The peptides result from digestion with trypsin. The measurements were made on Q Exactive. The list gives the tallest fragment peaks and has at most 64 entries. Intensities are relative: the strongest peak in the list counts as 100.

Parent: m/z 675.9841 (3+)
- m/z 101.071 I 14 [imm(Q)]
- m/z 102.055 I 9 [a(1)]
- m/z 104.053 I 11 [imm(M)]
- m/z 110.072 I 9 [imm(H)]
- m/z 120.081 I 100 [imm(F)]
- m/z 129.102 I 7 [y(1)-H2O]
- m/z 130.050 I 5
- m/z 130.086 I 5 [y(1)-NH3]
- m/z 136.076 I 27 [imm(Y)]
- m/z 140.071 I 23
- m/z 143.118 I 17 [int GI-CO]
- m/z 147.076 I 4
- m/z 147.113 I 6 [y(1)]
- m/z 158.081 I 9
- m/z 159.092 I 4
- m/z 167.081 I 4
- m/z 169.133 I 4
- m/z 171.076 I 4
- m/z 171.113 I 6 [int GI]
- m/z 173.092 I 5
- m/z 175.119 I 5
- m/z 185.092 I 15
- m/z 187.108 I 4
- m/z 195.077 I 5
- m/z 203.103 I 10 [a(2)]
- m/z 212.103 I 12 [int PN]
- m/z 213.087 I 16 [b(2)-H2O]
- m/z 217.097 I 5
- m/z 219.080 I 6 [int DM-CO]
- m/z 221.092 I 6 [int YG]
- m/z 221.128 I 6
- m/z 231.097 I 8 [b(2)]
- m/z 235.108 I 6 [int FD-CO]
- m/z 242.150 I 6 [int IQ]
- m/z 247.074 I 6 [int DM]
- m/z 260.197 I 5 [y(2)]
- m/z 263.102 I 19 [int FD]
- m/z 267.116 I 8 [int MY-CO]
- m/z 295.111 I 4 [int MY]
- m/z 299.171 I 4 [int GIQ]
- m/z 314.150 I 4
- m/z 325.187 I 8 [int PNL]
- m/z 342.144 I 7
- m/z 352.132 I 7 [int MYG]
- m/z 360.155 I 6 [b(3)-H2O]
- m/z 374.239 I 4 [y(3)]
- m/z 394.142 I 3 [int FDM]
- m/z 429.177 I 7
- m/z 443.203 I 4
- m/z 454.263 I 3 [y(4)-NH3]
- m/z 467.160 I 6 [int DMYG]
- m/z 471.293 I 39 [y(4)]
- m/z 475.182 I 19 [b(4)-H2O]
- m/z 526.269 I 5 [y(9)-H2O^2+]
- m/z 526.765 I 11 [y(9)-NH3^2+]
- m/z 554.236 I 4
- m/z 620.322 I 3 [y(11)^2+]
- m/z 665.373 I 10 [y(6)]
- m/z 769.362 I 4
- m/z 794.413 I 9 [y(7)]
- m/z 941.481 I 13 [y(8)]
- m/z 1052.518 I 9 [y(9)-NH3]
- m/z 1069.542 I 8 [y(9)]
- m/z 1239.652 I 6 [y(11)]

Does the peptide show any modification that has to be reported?
Nope.

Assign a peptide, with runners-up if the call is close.
ETFDMYGIQFEGHPNLK [confident, 99%]

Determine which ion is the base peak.
The m/z 120.081 peak is imm(F), meaning the immonium ion of phenylalanine.